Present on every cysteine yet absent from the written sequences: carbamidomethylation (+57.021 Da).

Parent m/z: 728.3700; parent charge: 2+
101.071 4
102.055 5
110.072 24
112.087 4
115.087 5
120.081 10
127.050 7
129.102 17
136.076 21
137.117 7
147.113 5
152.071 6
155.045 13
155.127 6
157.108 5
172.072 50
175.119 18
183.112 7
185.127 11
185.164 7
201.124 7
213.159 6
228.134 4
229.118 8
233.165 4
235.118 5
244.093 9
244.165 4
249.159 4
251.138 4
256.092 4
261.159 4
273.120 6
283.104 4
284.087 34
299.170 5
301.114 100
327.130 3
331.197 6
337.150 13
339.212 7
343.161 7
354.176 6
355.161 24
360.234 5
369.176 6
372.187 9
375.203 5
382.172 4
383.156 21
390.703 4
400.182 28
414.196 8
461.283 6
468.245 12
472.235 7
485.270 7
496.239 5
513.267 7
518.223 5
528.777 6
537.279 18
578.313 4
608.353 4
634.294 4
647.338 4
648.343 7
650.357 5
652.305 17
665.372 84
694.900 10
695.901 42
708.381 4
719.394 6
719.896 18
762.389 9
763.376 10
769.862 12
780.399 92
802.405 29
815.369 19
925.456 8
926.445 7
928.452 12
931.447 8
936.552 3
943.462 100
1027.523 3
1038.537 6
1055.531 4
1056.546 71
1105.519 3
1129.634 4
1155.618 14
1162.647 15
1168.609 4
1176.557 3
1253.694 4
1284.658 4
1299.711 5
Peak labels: 147.113 y1 +K | 360.234 y3 +GR | 461.283 y4 +T | 608.353 y5 +F | 665.372 y6 +G | 780.399 y7 +N[Deamidated] | 390.703 y7 2+ | 943.462 y8 +Y | 472.235 y8 2+ | 1056.546 y9 +L | 528.777 y9 2+ | 1155.618 y10 +V | 578.313 y10 2+ | 1284.658 y11 +E | 172.072 b2 +GN | 301.114 b3 +E | 400.182 b4 +V | 513.267 b5 +L | 129.102 y1-H2O | 648.343 y6-NH3 | 762.389 y7-H2O | 763.376 y7-NH3 | 925.456 y8-H2O | 926.445 y8-NH3 | 1038.537 y9-H2O | 155.045 b2-NH3 | 283.104 b3-H2O | 284.087 b3-NH3 | 382.172 b4-H2O | 383.156 b4-NH3 | 496.239 b5-NH3 | 273.120 a3 | 372.187 a4 | 485.270 a5 | 185.164 internal VL-CO | 201.124 internal EV-CO | 213.159 internal VL | 229.118 internal EV | 244.093 internal NE | 343.161 internal NEV | 102.055 imm(E) | 112.087 imm(R-NH3) | 120.081 imm(F) | 136.076 imm(Y)
Best hit: GNEVLYN[Deamidated]GFTGRK
Confidence: 90%
Elemental formula: C64H98N18O21; Monoisotopic mass: 1454.7154 Da; Backbone bonds with an ion: 10 of 12; Organism: Homo sapiens; Precursor neutral mass: 1454.725 Da; Order not fixed by the main ion series: G1-N2, G11-R12

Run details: Species sampled: Homo sapiens. Digested with trypsin. The fragmentation method was HCD.